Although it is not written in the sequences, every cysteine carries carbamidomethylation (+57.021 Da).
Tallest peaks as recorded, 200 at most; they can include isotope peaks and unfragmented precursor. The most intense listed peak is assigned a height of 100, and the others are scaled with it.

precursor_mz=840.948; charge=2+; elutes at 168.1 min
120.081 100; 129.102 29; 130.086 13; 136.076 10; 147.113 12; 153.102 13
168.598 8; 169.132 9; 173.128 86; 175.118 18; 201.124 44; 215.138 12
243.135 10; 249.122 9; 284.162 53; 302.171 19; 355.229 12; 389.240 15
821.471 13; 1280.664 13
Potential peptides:
1) SLTVMNDVFTALLEK, 0.90
Theoretical neutral mass: 1679.8804 Da
Matched intensity: 86%
Species: Proteus mirabilis
Precursor neutral mass: 1679.881 Da
What each peak is:
  147.113 y1
  389.240 y3
  821.471 y7
  1280.664 y11
  201.124 b2
  302.171 b3
  129.102 y1-H2O
  130.086 y1-NH3
  284.162 b3-H2O
  173.128 a2
  215.138 internal LT
  243.135 internal LE
  249.122 internal FT
  120.081 imm(F)

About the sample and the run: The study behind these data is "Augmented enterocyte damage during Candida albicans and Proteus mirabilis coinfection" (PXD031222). Species in the dataset: Candida albicans and Proteus mirabilis HI4320. Conditions of this sample: strain: HI4320; medium: KBM cell culture medium; treatment: none (unconditioned medium); time: 5 h. Proteins were digested with trypsin. Measurements were performed with Q Exactive HF as the instrument.